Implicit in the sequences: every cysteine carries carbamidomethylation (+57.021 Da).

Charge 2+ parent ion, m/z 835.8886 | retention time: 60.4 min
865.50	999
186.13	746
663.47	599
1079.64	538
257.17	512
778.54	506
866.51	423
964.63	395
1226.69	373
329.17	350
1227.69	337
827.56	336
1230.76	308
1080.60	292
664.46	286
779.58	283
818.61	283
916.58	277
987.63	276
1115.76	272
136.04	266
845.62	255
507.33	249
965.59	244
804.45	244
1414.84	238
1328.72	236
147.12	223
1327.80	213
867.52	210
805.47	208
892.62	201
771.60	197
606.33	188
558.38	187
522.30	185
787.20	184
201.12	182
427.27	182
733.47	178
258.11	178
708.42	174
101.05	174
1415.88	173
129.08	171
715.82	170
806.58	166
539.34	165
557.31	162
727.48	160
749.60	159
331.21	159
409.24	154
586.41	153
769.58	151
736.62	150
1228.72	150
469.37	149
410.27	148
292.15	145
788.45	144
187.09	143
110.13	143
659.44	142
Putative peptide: ANASTFDVSN[+0.9840]GVCSLK 0.98
Mods: deamidation on N10; Calculated mass: 1669.7618 Da; Share of listed intensity explained: 47%; Bond coverage: 12 of 15; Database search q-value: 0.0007; Residues the ladder does not order: A1-N2, C13-L15
Explained peaks:
y1: 147.12
y4: 507.33
y5: 606.33
y6: 663.47
y7: 778.54
y8: 865.50
y9: 964.63
y10: 1079.64
y11: 1226.69
y12: 1327.80
y13: 1414.84
b2: 186.13
b3: 257.17
b5-H2O: 427.27
y7 M+1: 779.58
y8 M+1: 866.51
y9 M+1: 965.59
y10 M+1: 1080.60
y11 M+1: 1227.69
y13 M+1: 1415.88

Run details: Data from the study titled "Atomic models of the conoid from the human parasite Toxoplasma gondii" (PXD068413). The sample originates from Toxoplasma gondii. Cryo-EM structures of the Toxoplasma gondii conoid complexes were determined and conoid proteins identified. Proteomics of isolated conoid preparations (gel-separated, pooled sections) supported protein identification; a single run is deposited. The peptides result from digestion with trypsin. The mass spectrometer was Orbitrap Eclipse. Low-resolution MS/MS; allow 0.5 m/z on fragment masses.